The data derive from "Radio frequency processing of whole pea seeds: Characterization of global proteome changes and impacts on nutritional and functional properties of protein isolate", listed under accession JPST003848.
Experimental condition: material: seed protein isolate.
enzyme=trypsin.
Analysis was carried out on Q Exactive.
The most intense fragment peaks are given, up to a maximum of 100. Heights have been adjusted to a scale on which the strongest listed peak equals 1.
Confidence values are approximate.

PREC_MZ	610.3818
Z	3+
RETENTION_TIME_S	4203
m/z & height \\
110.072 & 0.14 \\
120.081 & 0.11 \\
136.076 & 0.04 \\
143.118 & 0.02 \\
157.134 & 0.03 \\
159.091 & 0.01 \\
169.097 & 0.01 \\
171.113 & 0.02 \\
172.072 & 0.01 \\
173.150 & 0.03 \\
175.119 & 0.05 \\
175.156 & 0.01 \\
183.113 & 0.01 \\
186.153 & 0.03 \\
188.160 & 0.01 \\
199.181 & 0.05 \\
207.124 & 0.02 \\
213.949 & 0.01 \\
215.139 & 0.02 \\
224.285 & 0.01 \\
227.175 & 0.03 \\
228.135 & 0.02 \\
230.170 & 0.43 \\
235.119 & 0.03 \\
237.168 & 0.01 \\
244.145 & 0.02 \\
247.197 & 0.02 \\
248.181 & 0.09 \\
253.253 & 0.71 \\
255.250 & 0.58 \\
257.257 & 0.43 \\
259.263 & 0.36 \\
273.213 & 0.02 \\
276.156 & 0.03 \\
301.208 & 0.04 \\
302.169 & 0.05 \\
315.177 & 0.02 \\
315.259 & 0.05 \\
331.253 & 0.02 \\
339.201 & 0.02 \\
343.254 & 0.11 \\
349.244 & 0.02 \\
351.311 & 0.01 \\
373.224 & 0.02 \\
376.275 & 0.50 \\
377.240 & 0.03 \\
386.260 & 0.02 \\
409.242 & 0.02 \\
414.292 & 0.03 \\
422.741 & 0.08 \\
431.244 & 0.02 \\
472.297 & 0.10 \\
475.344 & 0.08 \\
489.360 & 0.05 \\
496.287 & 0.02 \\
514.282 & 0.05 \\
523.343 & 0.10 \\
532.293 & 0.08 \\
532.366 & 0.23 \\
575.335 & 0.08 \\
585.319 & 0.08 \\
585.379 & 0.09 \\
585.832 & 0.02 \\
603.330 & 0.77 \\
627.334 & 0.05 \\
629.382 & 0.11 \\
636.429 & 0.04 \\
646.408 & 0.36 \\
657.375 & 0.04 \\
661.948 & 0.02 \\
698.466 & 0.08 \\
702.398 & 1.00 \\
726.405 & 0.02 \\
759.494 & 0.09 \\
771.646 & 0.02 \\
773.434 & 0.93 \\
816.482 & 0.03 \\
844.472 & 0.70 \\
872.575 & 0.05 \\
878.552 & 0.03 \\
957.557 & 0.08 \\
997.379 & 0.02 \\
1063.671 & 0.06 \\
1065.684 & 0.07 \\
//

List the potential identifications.
[TMT6plex]-GGSTAVAAILINGVK[TMT6plex]
Reliability: almost certain
Also possible: none

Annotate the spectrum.
143.118 (internal AV-CO), 171.113 (internal AV), 172.072 (internal NG), 199.181 (internal IL-CO), 227.175 (internal IL), 228.135 (internal IN), 230.170 (intact tag), 376.275 (y(1)), 431.244 (b(3)), 475.344 (y(2)), 514.282 (b(4)-H2O), 532.293 (b(4)), 532.366 (y(3)), 575.335 (a(5)), 585.319 (b(5)-H2O), 603.330 (b(5)), 629.382 (y(4)-NH3), 646.408 (y(4)), 702.398 (b(6)), 759.494 (y(5)), 773.434 (b(7)), 816.482 (a(8)), 844.472 (b(8)), 872.575 (y(6)), 957.557 (b(9))

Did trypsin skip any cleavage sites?
Count: 0.

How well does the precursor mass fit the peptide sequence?
theoretical_mz=610.3802; error=+2.6 ppm.